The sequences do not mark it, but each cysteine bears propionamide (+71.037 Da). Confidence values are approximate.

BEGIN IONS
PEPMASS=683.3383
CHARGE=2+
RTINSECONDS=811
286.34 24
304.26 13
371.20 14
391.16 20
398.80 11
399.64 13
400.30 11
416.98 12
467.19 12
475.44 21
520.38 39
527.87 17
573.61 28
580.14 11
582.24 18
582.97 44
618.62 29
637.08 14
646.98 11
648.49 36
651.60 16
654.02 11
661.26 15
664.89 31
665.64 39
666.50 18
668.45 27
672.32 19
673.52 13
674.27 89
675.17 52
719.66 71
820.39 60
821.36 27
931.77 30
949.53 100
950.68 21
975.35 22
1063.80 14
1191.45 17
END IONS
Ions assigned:
  286.34 b3-H2O or y2-H2O
  304.26 y2 or b3
  391.16 y3
  475.44 y8 2+
  520.38 y4
  582.24 y10 2+
  648.49 y5
  674.27 parent-H2O 2+
  719.66 y6
  820.39 y7
  821.36 y7 isotope
  949.53 y8
  950.68 y8 isotope
  975.35 b9
  1191.45 b11
Top hit: MATIETAKESER
Confidence: near certain, 99%
Chemical formula: C55H96N16O22S
Mass error: +1.1 ppm
Intensity explained: 53%
Backbone bonds with an ion: 8 of 11
Organism: Eubacterium maltosivorans
Residues the ladder does not order: M1-A2, T3-I4, S10-E11

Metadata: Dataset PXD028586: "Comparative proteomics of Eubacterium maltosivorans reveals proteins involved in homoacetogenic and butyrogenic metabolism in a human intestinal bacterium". This one is from Eubacterium maltosivorans. Cells harvested at late exponential phase; in-stage-tip preparation with DTT reduction, acrylamide alkylation, on-tip trypsin digestion on C18 membranes; nanoLC-MS/MS on an LTQ-Orbitrap XL. The protein sample was treated with trypsin for digestion. Precursor fragmentation: CID. Fragment m/z values are accurate only to about 0.5.